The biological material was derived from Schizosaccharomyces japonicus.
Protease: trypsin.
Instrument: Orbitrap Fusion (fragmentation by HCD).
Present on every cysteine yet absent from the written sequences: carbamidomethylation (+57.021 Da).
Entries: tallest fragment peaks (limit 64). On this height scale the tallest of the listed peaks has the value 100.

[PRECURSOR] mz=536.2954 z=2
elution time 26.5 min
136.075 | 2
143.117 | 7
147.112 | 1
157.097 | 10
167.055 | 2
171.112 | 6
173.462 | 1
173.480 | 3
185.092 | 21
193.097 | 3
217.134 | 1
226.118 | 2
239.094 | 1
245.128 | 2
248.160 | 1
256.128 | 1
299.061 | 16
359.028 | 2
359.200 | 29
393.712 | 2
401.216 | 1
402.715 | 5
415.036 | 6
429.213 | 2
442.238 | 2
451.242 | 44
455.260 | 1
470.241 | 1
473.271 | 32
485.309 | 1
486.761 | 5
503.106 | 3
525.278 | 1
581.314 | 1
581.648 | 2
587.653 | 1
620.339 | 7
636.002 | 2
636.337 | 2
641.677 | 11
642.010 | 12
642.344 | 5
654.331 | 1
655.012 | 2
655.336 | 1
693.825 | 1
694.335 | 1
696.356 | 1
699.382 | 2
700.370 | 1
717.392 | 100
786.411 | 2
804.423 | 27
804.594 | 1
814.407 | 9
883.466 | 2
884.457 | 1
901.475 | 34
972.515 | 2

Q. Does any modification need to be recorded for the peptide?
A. No, there is none to report.

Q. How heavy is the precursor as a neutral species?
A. 1070.576 Da, calculated as (m/z − 1.00728) × 2.

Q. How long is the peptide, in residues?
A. It has 10 residues.

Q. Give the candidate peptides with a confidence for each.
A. VAPSPFPQTK
Posterior probability: 99%

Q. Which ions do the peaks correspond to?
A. y_6 (717.392); y_8²⁺ (451.242); y_8 (901.475); y_4 (473.271); y_6²⁺ (359.200); y_7 (804.423); PS internal (185.092); PS-CO internal (157.097); a_2 (143.117); y_5 (620.339); b_2 (171.112); y_9²⁺ (486.761); y_7²⁺ (402.715); y_6-H2O (699.382); PF internal (245.128); y_7-H2O (786.411); y_8-H2O²⁺ (442.238); y_8-H2O (883.466); PSPF internal (429.213); y_7-H2O²⁺ (393.712); y_9 (972.515); PQ internal (226.118); y_4-H2O (455.260); PFPQ internal (470.241); y_1 (147.112); y_8-NH3 (884.457); PF-CO internal (217.134); y_2 (248.160); APS internal (256.128); y_6-NH3 (700.370)